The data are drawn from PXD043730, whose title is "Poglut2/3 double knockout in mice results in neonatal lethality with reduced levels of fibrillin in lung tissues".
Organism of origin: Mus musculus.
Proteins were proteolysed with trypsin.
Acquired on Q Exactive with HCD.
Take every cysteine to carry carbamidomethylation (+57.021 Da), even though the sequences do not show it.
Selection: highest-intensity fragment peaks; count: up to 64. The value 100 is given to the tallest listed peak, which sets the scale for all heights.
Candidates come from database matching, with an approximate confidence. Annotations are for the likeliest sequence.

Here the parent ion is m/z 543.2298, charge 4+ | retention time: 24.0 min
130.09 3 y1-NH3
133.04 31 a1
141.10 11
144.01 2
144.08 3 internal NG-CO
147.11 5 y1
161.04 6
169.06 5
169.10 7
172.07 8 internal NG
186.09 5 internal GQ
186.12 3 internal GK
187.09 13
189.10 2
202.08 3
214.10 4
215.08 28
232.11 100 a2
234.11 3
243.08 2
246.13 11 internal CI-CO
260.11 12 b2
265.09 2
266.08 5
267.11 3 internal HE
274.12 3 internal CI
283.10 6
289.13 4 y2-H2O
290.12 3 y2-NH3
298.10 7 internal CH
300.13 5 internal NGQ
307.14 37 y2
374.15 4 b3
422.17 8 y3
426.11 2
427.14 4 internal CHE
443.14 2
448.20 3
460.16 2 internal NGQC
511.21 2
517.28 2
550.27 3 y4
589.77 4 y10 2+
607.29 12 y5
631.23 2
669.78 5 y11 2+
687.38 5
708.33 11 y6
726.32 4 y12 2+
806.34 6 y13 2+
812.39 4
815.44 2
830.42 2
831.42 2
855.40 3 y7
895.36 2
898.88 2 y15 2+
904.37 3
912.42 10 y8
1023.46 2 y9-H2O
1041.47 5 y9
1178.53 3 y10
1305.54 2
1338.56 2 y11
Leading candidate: CVNGQCICHEGFTGKDCK (high, 99%)
Bond coverage: 15 of 17